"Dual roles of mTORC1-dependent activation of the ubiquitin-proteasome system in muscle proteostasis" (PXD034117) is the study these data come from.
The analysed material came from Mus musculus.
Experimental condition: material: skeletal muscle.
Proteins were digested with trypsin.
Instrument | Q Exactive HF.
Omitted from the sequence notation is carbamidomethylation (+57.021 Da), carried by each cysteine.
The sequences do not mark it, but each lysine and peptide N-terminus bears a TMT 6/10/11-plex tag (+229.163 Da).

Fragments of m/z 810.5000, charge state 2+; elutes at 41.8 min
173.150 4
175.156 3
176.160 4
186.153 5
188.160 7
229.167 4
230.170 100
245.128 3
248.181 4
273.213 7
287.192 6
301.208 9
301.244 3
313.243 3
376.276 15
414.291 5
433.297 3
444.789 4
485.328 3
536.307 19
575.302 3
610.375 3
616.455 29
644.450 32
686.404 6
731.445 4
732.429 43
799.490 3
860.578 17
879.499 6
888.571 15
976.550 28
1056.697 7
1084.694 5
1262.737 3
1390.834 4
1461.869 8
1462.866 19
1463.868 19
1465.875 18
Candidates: {"GKPFPVCK": "confident"}
Chemical formula: C67[13C]12H129N14[15N]3O16S
Calculated mass: 1618.9838 Da
Precursor mass error: +1.0 ppm
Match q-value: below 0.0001
From protein: Titin (Ttn, A2ASS6)
Position in protein: 31951-31958
Precursor neutral mass: 1618.985 Da
Stretches of unproven order: P5-V6
Matched peaks: 230.170 is tag ion; 245.128 is internal PF; 287.192 is b1; 376.276 is y1; 444.789 is b4++; 536.307 is y2; 616.455 is a2; 644.450 is b2; 732.429 is y4; 860.578 is a4; 879.499 is y5; 888.571 is b4; 976.550 is y6; 1056.697 is a6; 1084.694 is b6